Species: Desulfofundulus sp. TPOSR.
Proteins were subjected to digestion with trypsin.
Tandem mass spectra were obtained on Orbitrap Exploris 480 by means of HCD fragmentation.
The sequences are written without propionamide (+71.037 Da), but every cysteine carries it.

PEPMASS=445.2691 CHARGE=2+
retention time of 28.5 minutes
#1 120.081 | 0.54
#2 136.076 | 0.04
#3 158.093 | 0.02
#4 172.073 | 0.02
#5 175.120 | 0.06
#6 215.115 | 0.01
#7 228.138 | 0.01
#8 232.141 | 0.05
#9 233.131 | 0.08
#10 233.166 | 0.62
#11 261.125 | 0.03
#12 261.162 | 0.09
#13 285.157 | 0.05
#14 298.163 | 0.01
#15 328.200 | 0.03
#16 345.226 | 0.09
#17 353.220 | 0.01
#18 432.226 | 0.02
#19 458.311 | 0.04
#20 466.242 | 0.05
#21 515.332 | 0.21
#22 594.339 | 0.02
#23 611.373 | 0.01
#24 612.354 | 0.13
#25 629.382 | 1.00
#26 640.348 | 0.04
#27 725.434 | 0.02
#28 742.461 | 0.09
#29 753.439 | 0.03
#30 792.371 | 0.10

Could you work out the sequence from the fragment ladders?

For the precursor at m/z 445.2691 in charge state 2+, the neutral mass is 888.524 Da.

y series from the C-terminal end, starting value H2O + H+ (19.018):
y1 175.120: +156.102 = R
y2 232.141: +57.021 = G
y3 345.226: +113.085 = L/I
y4 458.311: +113.085 = L/I
y5 515.332: +57.021 = G
y6 629.382: +114.050 = N
y7 742.461: +113.079 = L/I
MH+ exceeds the last y ion by 147.07, corresponding to F

Reading from the N-terminal end, the b series starts at a proton (1.007):
b2 261.162: +260.155 = a gap consistent with F + L/I
b4 432.226: +171.064 = a gap consistent with G + N

This spectrum was matched to FINGILGR, which has a computed mass of 888.518 Da. The masses do not tell L from I, so that choice is not read from the ladders.

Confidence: confident
Fragment annotation: 120.081 is F immonium; 158.093 is y1-NH3; 172.073 is NG internal; 175.120 is y1; 215.115 is y2-NH3; 232.141 is y2; 233.166 is a2; 261.162 is b2; 285.157 is ING internal; 328.200 is y3-NH3; 345.226 is y3; 432.226 is b4; 458.311 is y4; 515.332 is y5; 612.354 is y6-NH3; 629.382 is y6; 725.434 is y7-NH3; 742.461 is y7